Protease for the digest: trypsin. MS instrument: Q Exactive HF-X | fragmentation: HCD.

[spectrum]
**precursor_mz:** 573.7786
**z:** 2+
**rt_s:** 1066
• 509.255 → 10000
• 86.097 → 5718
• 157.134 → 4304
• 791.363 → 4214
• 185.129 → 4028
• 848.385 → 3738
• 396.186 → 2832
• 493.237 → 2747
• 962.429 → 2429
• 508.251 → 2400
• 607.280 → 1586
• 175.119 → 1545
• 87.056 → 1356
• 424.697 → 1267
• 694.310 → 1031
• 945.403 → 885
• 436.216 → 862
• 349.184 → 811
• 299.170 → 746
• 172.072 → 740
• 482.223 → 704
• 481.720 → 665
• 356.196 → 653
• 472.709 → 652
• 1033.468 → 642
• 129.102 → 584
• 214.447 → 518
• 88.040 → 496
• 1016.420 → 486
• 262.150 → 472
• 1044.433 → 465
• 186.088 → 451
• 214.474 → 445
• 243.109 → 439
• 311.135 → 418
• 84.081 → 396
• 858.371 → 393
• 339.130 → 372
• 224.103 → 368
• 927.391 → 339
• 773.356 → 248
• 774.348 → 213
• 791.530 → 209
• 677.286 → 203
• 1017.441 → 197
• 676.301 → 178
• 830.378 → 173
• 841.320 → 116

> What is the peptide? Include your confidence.
LANGPSNGSSSR
How sure: 99%

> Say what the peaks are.
imm. L/I (86.097), imm. N (87.056), a2 (157.134), int(NG) (172.072), y1 (175.119), b2 (185.129), int(AN) (186.088), int(ANG) (243.109), y2 (262.150), b3 (299.170), y3 (349.184), b4 (356.196), y8 2+ (396.186), y9 2+ (424.697), y4 (436.216), y10-H2O 2+ (472.709), y10 2+ (481.720), y10 2+ iso1 (482.223), y5 (493.237), y6 (607.280), y7-H2O (676.301), y7-NH3 (677.286), y7 (694.310), y8-H2O (773.356), y8 (791.363), y9-H2O (830.378), y9 (848.385), y10-NH3 (945.403), y10 (962.429), y11 (1033.468)

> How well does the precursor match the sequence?
Using the theoretical m/z of 573.7785, one obtains an error of +0.1 ppm.

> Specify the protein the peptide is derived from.
Pre-mRNA-splicing regulator WTAP (Wtap, Q9ER69), residues 273 to 284.